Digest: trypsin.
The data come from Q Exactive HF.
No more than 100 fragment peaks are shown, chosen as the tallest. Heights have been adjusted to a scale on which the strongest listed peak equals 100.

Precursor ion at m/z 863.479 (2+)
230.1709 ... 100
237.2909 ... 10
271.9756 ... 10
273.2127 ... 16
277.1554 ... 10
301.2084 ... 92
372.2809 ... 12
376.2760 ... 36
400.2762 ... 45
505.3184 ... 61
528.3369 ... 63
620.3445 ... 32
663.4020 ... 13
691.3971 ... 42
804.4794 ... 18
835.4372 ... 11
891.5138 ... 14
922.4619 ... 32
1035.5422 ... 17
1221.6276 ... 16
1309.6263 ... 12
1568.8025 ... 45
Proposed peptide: [TMT6plex]-AVQYLSSQDEK[TMT6plex], probability 0.99
Formula: C70[13C]8H126N16[15N]2O25; Theoretical neutral mass: 1724.9351 Da; Explained intensity: 89%; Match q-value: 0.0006; Residues the ladder does not order: S7-Q8
Marked peaks: cleaved tag 230.1709, b1 301.2084, b3 528.3369, y2 505.3184, b2 400.2762, b4 691.3971, y1 376.2760, y6 922.4619, y3 620.3445, b5 804.4794, y7 1035.5422, a1 273.2127, b9 1221.6276, b6 891.5138, a4 663.4020, a2 372.2809, y5 835.4372, internal YL 277.1554